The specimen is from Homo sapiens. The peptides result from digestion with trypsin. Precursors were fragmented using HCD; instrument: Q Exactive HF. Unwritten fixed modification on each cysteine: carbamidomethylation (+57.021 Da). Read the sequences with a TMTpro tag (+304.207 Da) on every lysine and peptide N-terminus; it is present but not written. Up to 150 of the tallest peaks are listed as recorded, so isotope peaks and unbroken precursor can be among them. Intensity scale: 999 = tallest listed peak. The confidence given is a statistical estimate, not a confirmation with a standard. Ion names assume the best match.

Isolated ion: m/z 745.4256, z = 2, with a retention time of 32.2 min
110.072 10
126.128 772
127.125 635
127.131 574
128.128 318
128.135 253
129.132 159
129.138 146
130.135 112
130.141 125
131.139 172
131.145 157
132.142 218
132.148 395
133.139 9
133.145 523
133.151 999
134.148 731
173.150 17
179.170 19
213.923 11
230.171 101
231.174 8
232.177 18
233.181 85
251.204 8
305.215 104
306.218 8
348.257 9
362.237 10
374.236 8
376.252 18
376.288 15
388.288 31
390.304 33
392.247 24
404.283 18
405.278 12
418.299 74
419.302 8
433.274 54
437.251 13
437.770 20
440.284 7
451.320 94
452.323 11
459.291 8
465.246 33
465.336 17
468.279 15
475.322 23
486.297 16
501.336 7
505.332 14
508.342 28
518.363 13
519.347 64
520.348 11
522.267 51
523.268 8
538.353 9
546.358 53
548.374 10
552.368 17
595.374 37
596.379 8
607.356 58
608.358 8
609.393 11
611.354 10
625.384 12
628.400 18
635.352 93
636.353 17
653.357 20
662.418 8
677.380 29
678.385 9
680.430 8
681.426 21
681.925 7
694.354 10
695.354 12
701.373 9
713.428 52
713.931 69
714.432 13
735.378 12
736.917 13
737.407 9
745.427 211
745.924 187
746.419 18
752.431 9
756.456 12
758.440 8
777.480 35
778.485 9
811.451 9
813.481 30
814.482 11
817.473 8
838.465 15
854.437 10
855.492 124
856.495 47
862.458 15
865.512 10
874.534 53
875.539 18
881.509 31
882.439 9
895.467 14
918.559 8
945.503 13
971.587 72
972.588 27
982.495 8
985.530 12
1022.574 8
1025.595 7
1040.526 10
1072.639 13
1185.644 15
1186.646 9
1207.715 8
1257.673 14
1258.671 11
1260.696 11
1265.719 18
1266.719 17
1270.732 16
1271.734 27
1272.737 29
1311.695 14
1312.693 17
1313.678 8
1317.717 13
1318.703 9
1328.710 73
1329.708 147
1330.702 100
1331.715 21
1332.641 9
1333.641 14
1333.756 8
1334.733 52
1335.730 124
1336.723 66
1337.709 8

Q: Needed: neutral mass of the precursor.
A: 1488.837 Da = 2 × (m/z − 1.00728).

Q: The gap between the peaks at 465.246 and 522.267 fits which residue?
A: The peaks are 57.021 apart, matching glycine (G) with residue mass 57.021.

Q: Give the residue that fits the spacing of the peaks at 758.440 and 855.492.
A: Gap of 97.052 observed, consistent with residue mass 97.053 for proline (P).

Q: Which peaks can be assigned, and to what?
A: 126.128: reporter, 127.125: reporter, 127.131: reporter, 128.128: reporter, 128.135: reporter, 129.132: reporter, 129.138: reporter, 130.135: reporter, 130.141: reporter, 131.139: reporter, 131.145: reporter, 132.142: reporter, 132.148: reporter, 133.139: reporter, 133.145: reporter, 133.151: reporter, 134.148: reporter, 305.215: whole tag, 306.218: whole tag isotope, 437.251: a1, 451.320: y1, 452.323: y1 isotope, 465.246: b1, 508.342: y2, 522.267: b2, 523.268: b2 isotope, 595.374: y3, 596.379: y3 isotope, 607.356: a3, 608.358: a3 isotope, 635.352: b3, 636.353: b3 isotope, 758.440: y4, 838.465: y5-NH3, 855.492: y5, 856.495: y5 isotope, 895.467: b5, 982.495: b6, 1025.595: y7

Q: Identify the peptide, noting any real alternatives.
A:
  CGLPYSGK (prob. 90%)

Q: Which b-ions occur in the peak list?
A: b1, b2, b3, b5 and b6.

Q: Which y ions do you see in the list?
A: y1, y2, y3, y4, y5 and y7.

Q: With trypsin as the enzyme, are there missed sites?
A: None were missed.